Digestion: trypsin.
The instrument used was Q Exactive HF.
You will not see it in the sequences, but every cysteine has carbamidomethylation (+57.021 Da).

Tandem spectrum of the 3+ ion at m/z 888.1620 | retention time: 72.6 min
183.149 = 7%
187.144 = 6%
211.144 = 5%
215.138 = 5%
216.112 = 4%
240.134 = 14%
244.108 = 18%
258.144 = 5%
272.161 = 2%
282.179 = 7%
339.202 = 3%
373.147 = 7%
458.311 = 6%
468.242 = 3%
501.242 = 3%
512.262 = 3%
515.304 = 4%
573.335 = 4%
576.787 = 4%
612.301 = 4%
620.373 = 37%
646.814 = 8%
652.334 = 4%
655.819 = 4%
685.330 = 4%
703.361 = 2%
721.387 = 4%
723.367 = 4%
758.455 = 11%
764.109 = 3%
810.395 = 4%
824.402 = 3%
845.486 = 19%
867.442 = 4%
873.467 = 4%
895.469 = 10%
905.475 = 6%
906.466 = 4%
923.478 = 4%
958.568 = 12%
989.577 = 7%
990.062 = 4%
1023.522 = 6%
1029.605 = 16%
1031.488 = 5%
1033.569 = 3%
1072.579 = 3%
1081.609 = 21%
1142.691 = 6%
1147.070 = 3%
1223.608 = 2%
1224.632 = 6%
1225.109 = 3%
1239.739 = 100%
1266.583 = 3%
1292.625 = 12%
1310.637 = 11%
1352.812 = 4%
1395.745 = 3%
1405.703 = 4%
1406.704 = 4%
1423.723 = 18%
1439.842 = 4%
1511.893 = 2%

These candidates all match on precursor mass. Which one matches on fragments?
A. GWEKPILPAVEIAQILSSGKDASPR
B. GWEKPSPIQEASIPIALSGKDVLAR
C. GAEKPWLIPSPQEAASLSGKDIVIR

Choice B, GWEKPSPIQEASIPIALSGKDVLAR.

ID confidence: strong, 90%
Peak assignments: 183.149 (int PI-CO); 211.144 (int PI); 216.112 (a2); 240.134 (int EK-H2O); 244.108 (b2); 258.144 (int EK); 272.161 (int ASI); 282.179 (int PIA); 339.202 (int PIQ); 373.147 (b3); 458.311 (y4); 468.242 (int PIQE); 501.242 (b4); 512.262 (b9^2); 515.304 (y10^2); 573.335 (y5); 576.787 (b10^2); 612.301 (b11^2); 620.373 (y12^2); 646.814 (b12-H2O^2); 652.334 (int PSPIQE); 655.819 (b12^2); 685.330 (b6); 703.361 (b13-H2O^2); 758.455 (y7); 764.109 (y22^3); 845.486 (y8); 895.469 (b8); 958.568 (y9); 989.577 (y19^2); 1023.522 (b9); 1029.605 (y10); 1081.609 (y21^2); 1142.691 (y11); 1223.608 (b11); 1239.739 (y12); 1292.625 (b12-H2O); 1310.637 (b12); 1352.812 (y13); 1405.703 (b13-H2O); 1406.704 (b13-NH3); 1423.723 (b13); 1439.842 (y14)